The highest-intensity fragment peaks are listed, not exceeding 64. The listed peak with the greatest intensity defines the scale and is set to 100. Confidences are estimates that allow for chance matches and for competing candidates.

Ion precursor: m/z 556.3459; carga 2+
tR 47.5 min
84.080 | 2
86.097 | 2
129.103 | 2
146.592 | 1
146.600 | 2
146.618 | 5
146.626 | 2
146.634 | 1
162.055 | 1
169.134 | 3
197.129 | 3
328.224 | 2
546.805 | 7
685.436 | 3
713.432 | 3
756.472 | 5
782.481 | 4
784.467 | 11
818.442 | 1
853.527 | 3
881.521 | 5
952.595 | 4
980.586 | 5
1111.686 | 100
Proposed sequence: RLKESVAPVL - 0.65; ERLSKVAPVL - 0.25
Measured neutral mass: 1110.677 Da
Interpreted peaks under the best match: y3 at 328.224, b6 at 713.432, b7 at 784.467, b8 at 881.521, b9 at 980.586, a6 at 685.436, a7 at 756.472, a8 at 853.527, a9 at 952.595, prec at 1111.686, immonium K-NH3 at 84.080, immonium L/I at 86.097

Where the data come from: The sample was prepared from Homo sapiens. The analysis was done without digesting the sample with a protease. Mass spectrometer: Orbitrap Fusion.